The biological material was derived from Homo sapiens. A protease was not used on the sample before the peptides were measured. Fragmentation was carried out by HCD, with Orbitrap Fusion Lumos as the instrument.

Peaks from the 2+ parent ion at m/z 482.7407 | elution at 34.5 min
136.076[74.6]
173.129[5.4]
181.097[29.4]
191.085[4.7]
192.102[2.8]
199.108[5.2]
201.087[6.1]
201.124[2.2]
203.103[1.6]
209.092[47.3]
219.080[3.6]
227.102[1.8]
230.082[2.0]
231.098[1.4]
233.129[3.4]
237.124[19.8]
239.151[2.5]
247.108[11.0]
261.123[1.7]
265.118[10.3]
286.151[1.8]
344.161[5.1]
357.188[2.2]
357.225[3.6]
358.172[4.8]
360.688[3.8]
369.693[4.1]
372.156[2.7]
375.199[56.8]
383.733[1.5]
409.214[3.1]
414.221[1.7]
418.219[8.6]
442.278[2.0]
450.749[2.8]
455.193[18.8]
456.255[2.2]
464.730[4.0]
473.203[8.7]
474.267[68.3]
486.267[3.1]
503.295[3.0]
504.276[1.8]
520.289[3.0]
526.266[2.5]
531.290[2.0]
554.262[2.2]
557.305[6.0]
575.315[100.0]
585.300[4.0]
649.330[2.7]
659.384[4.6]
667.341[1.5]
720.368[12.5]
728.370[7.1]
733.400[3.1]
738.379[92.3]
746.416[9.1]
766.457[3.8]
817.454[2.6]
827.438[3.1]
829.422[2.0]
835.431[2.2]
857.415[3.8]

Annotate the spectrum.
375.199 y3 +REA, 474.267 y4 +V, 575.315 y5 +T, 738.379 y6 +Y, 369.693 y6 2+, 835.431 y7 +P, 418.219 y7 2+, 227.102 b2 +EP, 201.087 y2-H2O, 357.188 y3-H2O, 358.172 y3-NH3, 456.255 y4-H2O, 557.305 y5-H2O, 720.368 y6-H2O, 360.688 y6-H2O 2+, 409.214 y7-H2O 2+, 209.092 b2-H2O, 372.156 b3-H2O, 473.203 b4-H2O, 728.370 b6-H2O, 857.415 b7-H2O, 199.108 a2, 173.129 internal-TV-CO, 201.124 internal-TV, 233.129 internal-PY-CO, 237.124 internal-YT-CO, 247.108 internal-YT-H2O, 261.123 internal-PY, 265.118 internal-YT, 286.151 internal-RE, 357.225 internal-TVR, 486.267 internal-TVRE, 520.289 internal-YTVR, 136.076 immonium Y

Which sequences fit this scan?
EPYTVREA, probability 99%
Probably mixed in: M(ox)ASGVNTRI (2+), giving 219.080 b2, 503.295 y4, 659.384 y6, 746.416 y7, 817.454 y8